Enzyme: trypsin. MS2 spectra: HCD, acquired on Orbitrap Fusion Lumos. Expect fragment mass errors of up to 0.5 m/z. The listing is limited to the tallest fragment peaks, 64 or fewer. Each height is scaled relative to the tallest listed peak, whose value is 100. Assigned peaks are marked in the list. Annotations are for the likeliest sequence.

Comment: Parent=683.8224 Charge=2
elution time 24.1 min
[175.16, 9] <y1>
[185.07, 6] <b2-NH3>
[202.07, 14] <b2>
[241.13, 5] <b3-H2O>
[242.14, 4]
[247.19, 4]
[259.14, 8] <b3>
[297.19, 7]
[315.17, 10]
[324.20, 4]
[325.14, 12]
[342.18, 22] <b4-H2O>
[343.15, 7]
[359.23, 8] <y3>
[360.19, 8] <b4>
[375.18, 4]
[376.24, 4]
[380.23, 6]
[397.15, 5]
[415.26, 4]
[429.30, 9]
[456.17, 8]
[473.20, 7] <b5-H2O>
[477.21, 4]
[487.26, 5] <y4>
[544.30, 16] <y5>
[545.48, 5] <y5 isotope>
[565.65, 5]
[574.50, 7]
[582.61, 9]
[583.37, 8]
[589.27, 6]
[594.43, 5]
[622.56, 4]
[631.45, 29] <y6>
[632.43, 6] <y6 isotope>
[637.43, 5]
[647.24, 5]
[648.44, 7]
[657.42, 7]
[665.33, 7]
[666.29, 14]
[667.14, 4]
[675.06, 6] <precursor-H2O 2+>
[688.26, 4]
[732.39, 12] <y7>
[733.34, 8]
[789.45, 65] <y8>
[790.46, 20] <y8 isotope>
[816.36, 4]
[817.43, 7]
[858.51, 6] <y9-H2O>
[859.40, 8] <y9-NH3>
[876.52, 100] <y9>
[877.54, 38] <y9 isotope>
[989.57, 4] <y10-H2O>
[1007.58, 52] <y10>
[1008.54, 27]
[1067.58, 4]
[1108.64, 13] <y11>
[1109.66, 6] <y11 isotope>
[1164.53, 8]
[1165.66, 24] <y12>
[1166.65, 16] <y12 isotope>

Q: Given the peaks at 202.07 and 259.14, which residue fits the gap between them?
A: Taking the difference yields 57.07, in agreement with glycine (G), residue mass 57.02.

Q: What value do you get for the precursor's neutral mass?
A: Neutral mass: 1365.630 Da; formula: (m/z − 1.00728) × 2.

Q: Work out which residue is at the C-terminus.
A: It is arginine (R).

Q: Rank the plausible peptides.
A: SNGTMSGTSGQALR (almost certain)

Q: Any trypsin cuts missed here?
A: Zero.

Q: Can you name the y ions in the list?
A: y1, y3, y4, y5, y6, y7, y8, y9, y10, y11 and y12.